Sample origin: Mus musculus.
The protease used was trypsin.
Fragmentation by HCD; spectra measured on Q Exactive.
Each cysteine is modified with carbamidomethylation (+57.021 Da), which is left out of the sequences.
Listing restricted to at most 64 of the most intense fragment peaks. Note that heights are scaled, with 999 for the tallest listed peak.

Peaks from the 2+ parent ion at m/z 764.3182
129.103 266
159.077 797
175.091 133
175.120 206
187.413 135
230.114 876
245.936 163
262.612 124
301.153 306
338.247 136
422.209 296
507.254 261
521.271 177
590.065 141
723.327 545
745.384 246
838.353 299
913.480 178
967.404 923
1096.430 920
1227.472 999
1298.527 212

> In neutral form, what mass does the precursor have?
Using (m/z − 1.00728) × 2, the mass is 1526.622 Da.

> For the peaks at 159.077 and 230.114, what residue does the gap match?
That is a gap of 71.037, so it matches alanine (A) (residue mass 71.037).

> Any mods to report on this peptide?
The answer is no.

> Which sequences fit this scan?
SAAAMEEDSEASSSR [99%]

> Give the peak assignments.
175.12 → y(1)
507.25 → y(5)
723.33 → y(7)
838.35 → y(8)
967.40 → y(9)
1096.43 → y(10)
1227.47 → y(11)
1298.53 → y(12)
159.08 → b(2)
230.11 → b(3)
301.15 → b(4)

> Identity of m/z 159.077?
The peak at m/z 159.077 is assigned to b(2), which represents the first 2 residues (SA), charge 1+.

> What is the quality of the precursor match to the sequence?
Computed m/z 764.3150, giving +4.2 ppm error.